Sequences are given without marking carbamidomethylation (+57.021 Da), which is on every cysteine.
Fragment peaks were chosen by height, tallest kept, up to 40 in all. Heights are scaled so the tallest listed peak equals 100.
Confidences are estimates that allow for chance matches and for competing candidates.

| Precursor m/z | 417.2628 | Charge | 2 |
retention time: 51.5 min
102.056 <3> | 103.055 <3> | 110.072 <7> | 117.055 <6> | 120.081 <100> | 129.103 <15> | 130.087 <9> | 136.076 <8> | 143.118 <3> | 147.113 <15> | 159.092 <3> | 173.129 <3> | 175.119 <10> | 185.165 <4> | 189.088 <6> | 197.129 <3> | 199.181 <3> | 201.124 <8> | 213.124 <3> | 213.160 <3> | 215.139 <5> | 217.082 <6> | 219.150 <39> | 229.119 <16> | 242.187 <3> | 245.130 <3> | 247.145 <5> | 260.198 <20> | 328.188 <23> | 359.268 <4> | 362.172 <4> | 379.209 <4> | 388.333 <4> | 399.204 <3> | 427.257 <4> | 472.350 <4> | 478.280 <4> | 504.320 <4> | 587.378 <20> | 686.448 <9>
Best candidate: FVDLVIK
Probability: 99%
Formula: C41H68N8O10 | Theoretical neutral mass: 832.5058 Da | Explained intensity: 76% | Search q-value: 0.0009 | Organism: Homo sapiens | Observed mass: 832.511 Da | Peptide ends: one end was not made by the enzyme
Ion assignments: 120.081 immonium F, 129.103 y1-H2O, 130.087 y1-NH3, 147.113 y1, 185.165 internal LV-CO, 201.124 internal DL-CO, 213.160 internal LV, 219.150 a2, 229.119 internal DL, 242.187 y2-H2O, 247.145 b2, 260.198 y2, 328.188 internal VDL, 359.268 y3, 362.172 b3, 427.257 internal VDLV, 472.350 y4, 587.378 y5, 686.448 y6

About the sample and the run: In terms of species, the sample is from Homo sapiens. Recorded for this sample: strain: SK-MEL-103; material: cells; treatment: bait: FLAG-S-NRAS Q61R; extract: tandem affinity purification (anti-FLAG then S-protein). The proteins were cleaved with trypsin. MS2 spectra: HCD, acquired on Q Exactive.